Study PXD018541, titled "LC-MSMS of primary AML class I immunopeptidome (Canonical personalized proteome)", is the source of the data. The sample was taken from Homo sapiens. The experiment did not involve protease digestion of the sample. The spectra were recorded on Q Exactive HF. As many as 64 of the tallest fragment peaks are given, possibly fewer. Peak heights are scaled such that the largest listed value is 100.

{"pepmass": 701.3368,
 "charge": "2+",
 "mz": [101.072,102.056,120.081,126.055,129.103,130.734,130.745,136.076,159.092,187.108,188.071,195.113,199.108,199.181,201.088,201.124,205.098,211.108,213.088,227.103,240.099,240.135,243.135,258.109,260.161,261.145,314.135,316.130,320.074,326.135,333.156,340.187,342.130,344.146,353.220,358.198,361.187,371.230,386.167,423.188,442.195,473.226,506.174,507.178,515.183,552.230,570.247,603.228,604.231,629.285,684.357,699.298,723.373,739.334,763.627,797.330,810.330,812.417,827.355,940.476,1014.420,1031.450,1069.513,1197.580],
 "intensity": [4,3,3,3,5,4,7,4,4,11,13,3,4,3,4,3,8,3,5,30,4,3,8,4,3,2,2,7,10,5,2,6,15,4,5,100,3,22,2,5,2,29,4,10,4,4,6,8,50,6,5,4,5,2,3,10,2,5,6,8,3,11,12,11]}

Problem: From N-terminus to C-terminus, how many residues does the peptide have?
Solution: 11 residues long.

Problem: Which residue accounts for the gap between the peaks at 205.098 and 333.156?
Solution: A difference of 128.058 is observed; it matches glutamine (Q), residue mass 128.059.

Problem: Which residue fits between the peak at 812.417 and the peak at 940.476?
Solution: The separation is 128.059, consistent with glutamine (Q) at residue mass 128.059.

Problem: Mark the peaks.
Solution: y1 +W at 205.098, y2 +Q at 333.156, y8 at 1031.450, b3 +KEL at 371.230, b6 +PSE at 684.357, b7 +Q at 812.417, b8 +Q at 940.476, b9 +E at 1069.513, b10 +Q at 1197.580, y2-NH3 at 316.130, y8-NH3 at 1014.420, b2-H2O at 240.135, b3-H2O at 353.220, imm. Q at 101.072, imm. E at 102.056, imm. W at 159.092

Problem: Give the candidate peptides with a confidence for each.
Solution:
1. KELPSEQQEQW, probability 0.99

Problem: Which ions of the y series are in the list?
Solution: y1, y2 and y8.